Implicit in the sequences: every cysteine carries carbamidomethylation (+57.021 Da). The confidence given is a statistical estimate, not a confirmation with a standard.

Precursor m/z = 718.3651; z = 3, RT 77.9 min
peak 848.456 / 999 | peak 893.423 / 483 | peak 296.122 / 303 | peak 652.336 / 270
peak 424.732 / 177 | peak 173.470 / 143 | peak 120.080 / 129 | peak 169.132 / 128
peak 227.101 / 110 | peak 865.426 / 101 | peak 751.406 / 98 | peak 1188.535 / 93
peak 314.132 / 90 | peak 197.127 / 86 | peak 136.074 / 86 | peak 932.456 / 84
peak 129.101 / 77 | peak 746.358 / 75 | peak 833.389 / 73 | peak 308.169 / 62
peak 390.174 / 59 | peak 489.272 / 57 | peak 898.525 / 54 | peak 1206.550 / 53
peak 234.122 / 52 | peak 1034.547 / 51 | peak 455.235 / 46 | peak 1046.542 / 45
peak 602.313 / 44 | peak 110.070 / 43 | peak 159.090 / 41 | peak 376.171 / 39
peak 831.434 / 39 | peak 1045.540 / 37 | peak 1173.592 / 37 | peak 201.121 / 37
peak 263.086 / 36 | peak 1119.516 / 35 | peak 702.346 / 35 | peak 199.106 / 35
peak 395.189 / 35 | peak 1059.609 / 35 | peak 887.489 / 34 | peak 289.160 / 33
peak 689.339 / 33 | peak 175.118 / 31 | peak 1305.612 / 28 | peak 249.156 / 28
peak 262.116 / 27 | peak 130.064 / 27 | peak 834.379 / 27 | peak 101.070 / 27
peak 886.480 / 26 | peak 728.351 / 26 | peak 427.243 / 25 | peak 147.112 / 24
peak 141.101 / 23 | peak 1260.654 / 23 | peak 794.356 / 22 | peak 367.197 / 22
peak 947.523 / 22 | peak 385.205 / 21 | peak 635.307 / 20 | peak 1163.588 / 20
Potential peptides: {"VAHFFSGFPESVPVYTVNR": "99%"}
Chemical formula: C102H145N25O27
Theoretical neutral mass: 2152.0742 Da
Precursor error: -0.3 ppm
Explained intensity: 77%
Taxon: Labeo rohita
Precursor neutral mass: 2152.073 Da
Marked peaks: 175.12 y1 | 289.16 y2 | 489.27 y4 | 652.34 y5 | 751.41 y6 | 848.46 y7 | 424.73 y7++ | 947.52 y8 | 1034.55 y9 | 1163.59 y10 | 1260.65 y11 | 308.17 b3 | 455.24 b4 | 602.31 b5 | 689.34 b6 | 746.36 b7 | 893.42 b8 | 1119.52 b10 | 1206.55 b11 | 1305.61 b12 | 635.31 y5-NH3 | 367.20 y6-H2O++ | 831.43 y7-NH3 | 728.35 b7-H2O | 1188.54 b11-H2O | 427.24 a4 | 865.43 a8 | 169.13 internal-VP-CO | 197.13 internal-VP | 199.11 internal-PE-CO | 201.12 internal-TV | 227.10 internal-PE | 296.12 internal-PES-H2O | 314.13 internal-PES | 110.07 imm. H | 120.08 imm. F | 136.07 imm. Y

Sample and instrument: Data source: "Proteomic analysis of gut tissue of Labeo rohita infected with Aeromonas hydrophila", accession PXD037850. Material from Labeo rohita was analysed. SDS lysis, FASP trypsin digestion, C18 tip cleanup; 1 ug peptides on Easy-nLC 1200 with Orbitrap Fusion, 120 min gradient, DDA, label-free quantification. Sample details: material: intestine tissue; treatment: vehicle (PBS injection); time: 48 hours post infection. Proteins were subjected to digestion with trypsin. Measured on Orbitrap Fusion (HCD).